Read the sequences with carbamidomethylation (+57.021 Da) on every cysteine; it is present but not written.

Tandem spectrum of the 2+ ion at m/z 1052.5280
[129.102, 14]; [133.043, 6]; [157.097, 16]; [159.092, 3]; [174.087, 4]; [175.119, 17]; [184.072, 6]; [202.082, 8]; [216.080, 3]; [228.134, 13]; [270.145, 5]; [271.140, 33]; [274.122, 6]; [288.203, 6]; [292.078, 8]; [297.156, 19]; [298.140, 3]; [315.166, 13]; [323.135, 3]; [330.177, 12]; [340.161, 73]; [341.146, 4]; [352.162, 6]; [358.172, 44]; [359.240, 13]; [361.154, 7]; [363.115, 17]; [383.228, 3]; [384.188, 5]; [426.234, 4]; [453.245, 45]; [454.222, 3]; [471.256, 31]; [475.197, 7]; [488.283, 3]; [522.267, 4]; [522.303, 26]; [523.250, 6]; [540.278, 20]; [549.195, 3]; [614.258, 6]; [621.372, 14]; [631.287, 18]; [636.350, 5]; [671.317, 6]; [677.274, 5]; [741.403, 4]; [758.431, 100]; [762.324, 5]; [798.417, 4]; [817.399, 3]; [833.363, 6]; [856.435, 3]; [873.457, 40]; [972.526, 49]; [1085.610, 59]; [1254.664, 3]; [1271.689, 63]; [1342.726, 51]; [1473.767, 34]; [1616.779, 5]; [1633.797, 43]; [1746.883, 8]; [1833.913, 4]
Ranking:
1. [Carbamyl]-LNSLCMAWLVDHVYAIR - confident
Monoisotopic mass: 2103.0394 Da
Cleavages seen: 16 of 16
Marked peaks:
129.102	a1
133.043	C(cam) immonium
157.097	b1
159.092	W immonium
174.087	int(NS-28)
175.119	y1
184.072	int(NS-18)
202.082	int(NS)
271.140	b2
274.122	int(LC)
288.203	y2
292.078	int(CM)
297.156	int(NSL-18)
315.166	int(NSL)
330.177	a3
340.161	b3-18
341.146	b3-17
352.162	int(VDH)
358.172	b3
359.240	y3
361.154	int(SLC)
363.115	int(CMA)
453.245	b4-18
471.256	b4
475.197	int(NSLC)
522.303	y4
549.195	int(CMAW)
614.258	b5-17
621.372	y5
631.287	b5
636.350	y10(2+)
741.403	y6-17
758.431	y6
762.324	b6
817.399	y13(2+)
833.363	b7
856.435	y7-17
873.457	y7
972.526	y8
1085.610	y9
1254.664	y10-17
1271.689	y10
1342.726	y11
1473.767	y12
1616.779	y13-17
1633.797	y13
1746.883	y14
1833.913	y15

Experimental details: Organism of origin: Homo sapiens. Experimental condition: clinical group: histologically normal; time: adult; material: CD4+ T cells; extract: basic reversed-phase peptide fractionation; method: basic reversed-phase fractionation, LTQ Orbitrap Elite; fraction: 03. Protease used: trypsin. MS/MS fragmentation: HCD.